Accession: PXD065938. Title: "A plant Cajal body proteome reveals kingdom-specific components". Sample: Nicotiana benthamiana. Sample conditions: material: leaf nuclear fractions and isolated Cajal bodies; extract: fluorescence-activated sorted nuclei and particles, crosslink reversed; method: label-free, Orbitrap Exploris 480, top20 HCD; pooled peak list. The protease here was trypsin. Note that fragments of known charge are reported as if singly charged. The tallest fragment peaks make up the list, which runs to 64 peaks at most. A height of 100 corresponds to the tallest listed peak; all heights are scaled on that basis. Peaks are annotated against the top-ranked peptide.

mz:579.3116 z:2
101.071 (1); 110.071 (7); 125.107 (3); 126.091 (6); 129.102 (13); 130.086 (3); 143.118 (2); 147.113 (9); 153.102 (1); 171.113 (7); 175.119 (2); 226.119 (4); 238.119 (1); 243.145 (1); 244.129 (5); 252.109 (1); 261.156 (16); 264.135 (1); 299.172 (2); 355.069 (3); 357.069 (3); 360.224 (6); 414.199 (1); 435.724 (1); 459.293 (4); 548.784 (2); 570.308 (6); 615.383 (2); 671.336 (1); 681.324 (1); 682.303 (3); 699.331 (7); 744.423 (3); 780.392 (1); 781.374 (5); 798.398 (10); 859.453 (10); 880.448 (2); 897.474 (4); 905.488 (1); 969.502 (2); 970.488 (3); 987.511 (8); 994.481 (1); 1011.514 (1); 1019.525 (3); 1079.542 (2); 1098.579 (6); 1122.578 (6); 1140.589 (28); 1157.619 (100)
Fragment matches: prec = 1157.619, y2 = 261.156, y1-H2O = 129.102, y8 = 859.453, b7 = 798.398, y1 = 147.113, y9 = 987.511, b6 = 699.331, b1 = 171.113, prec-H2O++ = 570.308, y3 = 360.224, b7-NH3 = 781.374, y2-NH3 = 244.129, y4 = 459.293, b8 = 897.474, y1-NH3 = 130.086, y9-NH3 = 970.488, b6-NH3 = 682.303, y7 = 744.423, b2 = 299.172, b8-NH3 = 880.448, y6 = 615.383, y9-H2O = 969.502, a1 = 143.118, y2-H2O = 243.145, b6-H2O = 681.324, b7-H2O = 780.392, b9-NH3 = 994.481, b9 = 1011.514, b3 = 414.199, immonium Q = 101.071, a6 = 671.336
Matches:
  [Acetyl]-KQDEGVVVNK - 90%
Modified residues: acetylation on the N-terminus
Calculated monoisotopic mass: 1156.6088 Da
Precursor mass error: -0.1 ppm
Intensity explained: 75%
Cleavages seen: 8 of 9
Precursor neutral mass: 1156.609 Da
Residues the ladder does not order: G5-V6